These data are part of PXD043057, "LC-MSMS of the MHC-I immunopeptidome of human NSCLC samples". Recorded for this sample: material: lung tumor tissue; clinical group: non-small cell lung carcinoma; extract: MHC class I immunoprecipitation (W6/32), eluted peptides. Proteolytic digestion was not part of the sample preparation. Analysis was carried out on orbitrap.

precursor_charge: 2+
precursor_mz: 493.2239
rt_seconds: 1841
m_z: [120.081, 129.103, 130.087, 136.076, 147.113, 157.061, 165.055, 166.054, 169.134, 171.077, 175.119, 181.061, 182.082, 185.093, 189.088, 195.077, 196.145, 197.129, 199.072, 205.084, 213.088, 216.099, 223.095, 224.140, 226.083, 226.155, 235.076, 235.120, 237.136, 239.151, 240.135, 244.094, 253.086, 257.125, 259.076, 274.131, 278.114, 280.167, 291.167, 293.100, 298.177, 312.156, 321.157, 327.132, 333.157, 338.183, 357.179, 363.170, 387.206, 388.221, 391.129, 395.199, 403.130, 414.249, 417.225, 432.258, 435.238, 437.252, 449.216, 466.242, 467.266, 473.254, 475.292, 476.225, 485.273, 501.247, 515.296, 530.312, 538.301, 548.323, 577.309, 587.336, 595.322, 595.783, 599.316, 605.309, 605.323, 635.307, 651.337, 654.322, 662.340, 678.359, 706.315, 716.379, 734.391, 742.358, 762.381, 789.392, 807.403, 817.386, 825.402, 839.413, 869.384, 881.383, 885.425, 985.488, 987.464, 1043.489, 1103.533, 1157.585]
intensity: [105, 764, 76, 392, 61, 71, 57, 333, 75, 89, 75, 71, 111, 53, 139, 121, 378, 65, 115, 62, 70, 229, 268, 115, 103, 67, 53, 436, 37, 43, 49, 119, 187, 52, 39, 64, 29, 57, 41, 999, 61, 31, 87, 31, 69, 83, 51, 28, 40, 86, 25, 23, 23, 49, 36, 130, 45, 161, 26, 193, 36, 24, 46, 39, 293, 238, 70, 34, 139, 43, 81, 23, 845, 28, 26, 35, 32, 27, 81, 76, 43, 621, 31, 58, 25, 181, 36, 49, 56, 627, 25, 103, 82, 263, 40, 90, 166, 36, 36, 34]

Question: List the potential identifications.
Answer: NEM(+15.99)GTVRY
Certainty: very high

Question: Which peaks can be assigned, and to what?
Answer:
Imm-Y 136.076
y1 182.082
a2 216.099
b2-H2O 226.083
b2 244.094
y2-NH3 321.157
b3-CH4SO 327.132
y2 338.183
y6-NH3++ 363.170
b3 391.129
int. GTVR 414.249
y3 437.252
y4 538.301
y5-H2O 577.309
y5 595.322
y6-CH4SO 678.359
y6 742.358
y7-CH4SO 807.403